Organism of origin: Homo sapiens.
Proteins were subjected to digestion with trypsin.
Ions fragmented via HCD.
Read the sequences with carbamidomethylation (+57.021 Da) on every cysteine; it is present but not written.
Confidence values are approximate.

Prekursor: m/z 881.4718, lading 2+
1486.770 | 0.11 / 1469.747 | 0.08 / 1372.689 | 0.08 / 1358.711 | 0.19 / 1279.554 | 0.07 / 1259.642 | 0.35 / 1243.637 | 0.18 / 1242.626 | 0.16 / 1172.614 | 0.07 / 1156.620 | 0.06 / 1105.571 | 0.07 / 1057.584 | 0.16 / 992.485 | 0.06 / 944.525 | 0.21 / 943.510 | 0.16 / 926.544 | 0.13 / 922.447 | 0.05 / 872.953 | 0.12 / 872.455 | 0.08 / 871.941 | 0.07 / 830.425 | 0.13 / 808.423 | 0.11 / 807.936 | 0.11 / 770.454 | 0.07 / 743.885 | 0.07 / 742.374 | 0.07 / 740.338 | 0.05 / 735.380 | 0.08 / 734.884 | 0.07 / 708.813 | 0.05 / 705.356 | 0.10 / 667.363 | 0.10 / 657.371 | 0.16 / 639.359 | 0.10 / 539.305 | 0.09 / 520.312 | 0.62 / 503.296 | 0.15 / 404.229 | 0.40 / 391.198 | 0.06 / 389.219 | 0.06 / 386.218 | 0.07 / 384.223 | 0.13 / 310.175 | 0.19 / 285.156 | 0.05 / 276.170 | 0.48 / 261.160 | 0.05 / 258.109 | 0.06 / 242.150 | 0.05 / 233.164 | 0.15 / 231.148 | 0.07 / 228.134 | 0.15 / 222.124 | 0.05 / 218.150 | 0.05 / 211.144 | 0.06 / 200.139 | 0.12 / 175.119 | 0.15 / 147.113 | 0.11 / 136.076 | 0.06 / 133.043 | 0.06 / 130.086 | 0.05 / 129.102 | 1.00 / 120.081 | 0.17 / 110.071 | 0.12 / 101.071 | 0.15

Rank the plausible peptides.
FKQVSDMGVIHPLYK (confident, 99%)

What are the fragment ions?
m/z 147.113: y(1) +K
m/z 310.175: y(2) +Y
m/z 520.312: y(4) +PL
m/z 657.371: y(5) +H
m/z 770.454: y(6) +I
m/z 926.544: y(8) +GV
m/z 1057.584: y(9) +M
m/z 1172.614: y(10) +D
m/z 1259.642: y(11) +S
m/z 1358.711: y(12) +V
m/z 1486.770: y(13) +Q
m/z 743.885: y(13)²⁺
m/z 807.936: y(14)²⁺ +K
m/z 276.170: b(2) +FK
m/z 404.229: b(3) +Q
m/z 503.296: b(4) +V
m/z 705.356: b(6) +SD
m/z 992.485: b(9) +MGV
m/z 1105.571: b(10) +I
m/z 1242.626: b(11) +H
m/z 808.423: b(14)²⁺ +PLY
m/z 129.102: y(1)-H2O
m/z 130.086: y(1)-NH3
m/z 1469.747: y(13)-NH3
m/z 734.884: y(13)-H2O²⁺
m/z 735.380: y(13)-NH3²⁺
m/z 386.218: b(3)-H2O
m/z 872.953: precursor-NH3²⁺
m/z 200.139: internal-QV-CO
m/z 211.144: internal-PL
m/z 228.134: internal-QV
m/z 101.071: immonium Q
m/z 110.071: immonium H
m/z 120.081: immonium F
m/z 136.076: immonium Y
m/z 1243.637: b(11) iso1

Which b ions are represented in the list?
b2, b3, b4, b6, b9, b10, b11 and b14.

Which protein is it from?
Beta-sarcoglycan (SGCB, Q16585), residues 110 to 124.

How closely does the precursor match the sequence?
Using the theoretical m/z of 881.4715, one obtains an error of +0.4 ppm.

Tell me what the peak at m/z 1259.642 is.
Ion: y(11). m/z: 1259.642. Corresponds to the last 11 residues (SDMGVIHPLYK), charge 1+.